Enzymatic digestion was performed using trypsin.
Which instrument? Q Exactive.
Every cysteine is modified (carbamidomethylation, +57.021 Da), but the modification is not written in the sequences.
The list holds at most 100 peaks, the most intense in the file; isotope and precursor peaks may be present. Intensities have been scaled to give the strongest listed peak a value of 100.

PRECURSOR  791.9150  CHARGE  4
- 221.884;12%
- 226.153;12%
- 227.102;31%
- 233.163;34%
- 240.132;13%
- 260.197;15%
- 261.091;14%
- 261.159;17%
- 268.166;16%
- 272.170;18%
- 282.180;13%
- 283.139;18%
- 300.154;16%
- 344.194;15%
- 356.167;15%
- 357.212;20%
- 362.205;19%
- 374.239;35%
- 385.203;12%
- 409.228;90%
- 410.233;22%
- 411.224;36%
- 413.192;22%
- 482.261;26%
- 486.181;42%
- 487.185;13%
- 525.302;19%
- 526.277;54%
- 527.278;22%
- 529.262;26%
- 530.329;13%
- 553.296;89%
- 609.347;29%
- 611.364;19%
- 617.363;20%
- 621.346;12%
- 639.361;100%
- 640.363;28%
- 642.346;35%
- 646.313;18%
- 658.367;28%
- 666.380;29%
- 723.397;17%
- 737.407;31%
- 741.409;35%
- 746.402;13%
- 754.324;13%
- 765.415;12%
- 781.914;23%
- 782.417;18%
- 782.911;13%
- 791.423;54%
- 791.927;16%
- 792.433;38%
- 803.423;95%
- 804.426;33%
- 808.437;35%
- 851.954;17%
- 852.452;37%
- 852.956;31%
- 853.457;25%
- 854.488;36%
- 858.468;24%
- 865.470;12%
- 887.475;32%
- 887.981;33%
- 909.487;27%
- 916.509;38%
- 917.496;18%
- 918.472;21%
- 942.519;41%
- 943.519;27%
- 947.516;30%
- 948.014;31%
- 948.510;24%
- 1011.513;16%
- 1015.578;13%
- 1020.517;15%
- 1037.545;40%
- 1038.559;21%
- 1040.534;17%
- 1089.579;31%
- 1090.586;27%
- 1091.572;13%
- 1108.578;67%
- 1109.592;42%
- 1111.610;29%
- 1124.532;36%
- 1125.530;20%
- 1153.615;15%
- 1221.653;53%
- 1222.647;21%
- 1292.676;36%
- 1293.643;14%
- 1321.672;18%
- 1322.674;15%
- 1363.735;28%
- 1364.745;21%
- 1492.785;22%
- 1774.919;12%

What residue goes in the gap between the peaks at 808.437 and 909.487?
They sit 101.050 apart, and that matches threonine (T) (residue mass 101.048).

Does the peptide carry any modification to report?
Nope.

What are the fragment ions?
b6	639.361
y15²⁺	803.423
y3	409.228
internal-PALEAA	553.296
y10	1108.578
b5	526.277
y11	1221.653
internal-PESGD	486.181
y9	1037.545
internal-PALE	411.224
b11	1124.532
y7	808.437
y17²⁺ isotope	887.981
y17²⁺	887.475
y6	737.407
y5	609.347
b6 isotope	640.363
y13	1363.735
y8	909.487
internal-PALEA	482.261
b4	413.192
y14	1492.785
y3 isotope	410.233
b5 isotope	527.278
y11 isotope	1222.647
y13 isotope	1364.745
b11 isotope	1125.530
a6	611.364
internal-PAV	268.166
b3	356.167
y9-NH3	1020.517
y10-NH3	1091.572
internal-PAL	282.180
internal-PESGD isotope	487.185
b6-H2O	621.346
b8	865.470

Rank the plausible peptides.
FAHGIIPESGDPAVPALEAAIAQTAQSLPHR - confident, 99%

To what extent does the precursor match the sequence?
The error is -3.3 ppm relative to the theoretical m/z of 791.9176.

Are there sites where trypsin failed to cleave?
None.

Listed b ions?
b3, b4, b5, b6, b8 and b11.

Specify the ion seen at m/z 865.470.
The signal at m/z 865.470 corresponds to b8, namely the first 8 residues (FAHGIIPE), charge 1+.